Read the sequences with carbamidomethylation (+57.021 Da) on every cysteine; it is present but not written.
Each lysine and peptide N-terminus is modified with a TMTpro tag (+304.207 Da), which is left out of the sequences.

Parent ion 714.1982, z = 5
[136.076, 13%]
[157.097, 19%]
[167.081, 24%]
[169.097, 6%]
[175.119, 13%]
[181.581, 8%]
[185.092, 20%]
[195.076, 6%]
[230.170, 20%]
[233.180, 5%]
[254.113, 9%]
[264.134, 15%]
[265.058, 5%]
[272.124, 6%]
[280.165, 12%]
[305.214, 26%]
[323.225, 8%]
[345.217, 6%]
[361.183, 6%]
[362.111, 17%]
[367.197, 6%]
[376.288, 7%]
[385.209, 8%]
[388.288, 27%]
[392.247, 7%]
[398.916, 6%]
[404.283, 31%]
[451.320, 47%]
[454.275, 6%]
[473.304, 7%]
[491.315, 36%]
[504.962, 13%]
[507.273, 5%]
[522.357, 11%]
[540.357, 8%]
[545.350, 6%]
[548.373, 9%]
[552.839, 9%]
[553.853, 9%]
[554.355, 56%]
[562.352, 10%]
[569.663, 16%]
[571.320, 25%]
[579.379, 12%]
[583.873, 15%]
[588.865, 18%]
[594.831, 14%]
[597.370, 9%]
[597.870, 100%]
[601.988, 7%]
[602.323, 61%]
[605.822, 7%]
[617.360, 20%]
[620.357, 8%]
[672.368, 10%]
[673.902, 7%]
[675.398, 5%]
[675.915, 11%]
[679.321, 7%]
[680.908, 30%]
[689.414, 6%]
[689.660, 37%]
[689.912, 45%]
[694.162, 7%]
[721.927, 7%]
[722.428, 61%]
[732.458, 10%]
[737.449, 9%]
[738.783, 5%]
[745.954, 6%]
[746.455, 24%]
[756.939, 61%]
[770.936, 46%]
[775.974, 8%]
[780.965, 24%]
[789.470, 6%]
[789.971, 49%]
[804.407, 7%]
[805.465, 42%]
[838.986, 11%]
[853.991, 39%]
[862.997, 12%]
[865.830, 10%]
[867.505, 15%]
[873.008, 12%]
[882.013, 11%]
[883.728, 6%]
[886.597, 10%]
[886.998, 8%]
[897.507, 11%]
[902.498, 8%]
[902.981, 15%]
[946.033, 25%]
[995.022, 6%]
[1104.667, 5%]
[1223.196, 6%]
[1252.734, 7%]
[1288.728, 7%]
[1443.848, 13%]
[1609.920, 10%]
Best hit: VSPSKSPSLSPSPPS[Phospho]PLEKTPLGER (0.99)
Modified residues: phosphorylation on S15
Molecular formula: C137[13C]21H264N33[15N]6O50P
Theoretical neutral mass: 3565.9579 Da
Share of listed intensity explained: 64%
Bond coverage: 17 of 24
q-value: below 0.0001
Protein match: Microtubule-associated protein 1B (MAP1B, P46821)
Location: 1251-1275
Protein's organism: Homo sapiens
Precursor neutral mass: 3565.955 Da
Assigned peaks: b6++ 597.870, y13+++ 602.323, y10++ 722.428, y11-H3PO4++ 756.939, b5++ 554.355, b10++ 789.971, b8++ 689.912, y12-H3PO4++ 805.465, y13-H3PO4++ 853.991, b2 491.315, b1 404.283, b8-H2O++ 680.908, tag ion 305.214, y5 571.320, y15-H3PO4++ 946.033, b9++ 746.455, b10-H2O++ 780.965, SP-H2O internal 167.081, SP internal 185.092, y8++ 617.360, SP-CO internal 157.097, b6-H2O++ 588.865, PPS[Phospho] internal 362.111, y13++ 902.981, y1 175.119, y10 1443.848, b12-H2O++ 873.008, b12++ 882.013, y14-H3PO4++ 897.507, y6 672.368, EK internal 562.352, y12-H3PO4 1609.920, SPS-H2O internal 254.113, y7++ 552.839, b9-H2O++ 737.449, SPSL internal 385.209, y9++ 673.902, a1 376.288, b2-H2O 473.304, b5-H2O++ 545.350, y15++ 995.022, SPS internal 272.124, y3 361.183, PS[Phospho] internal 265.058, y7 1104.667, b4 675.398

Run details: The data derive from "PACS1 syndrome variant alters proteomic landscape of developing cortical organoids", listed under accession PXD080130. The sample was prepared from Homo sapiens. The sample: material: cortical organoids. Digestion protease: trypsin. Fragmentation by HCD; spectra measured on Orbitrap Fusion Lumos.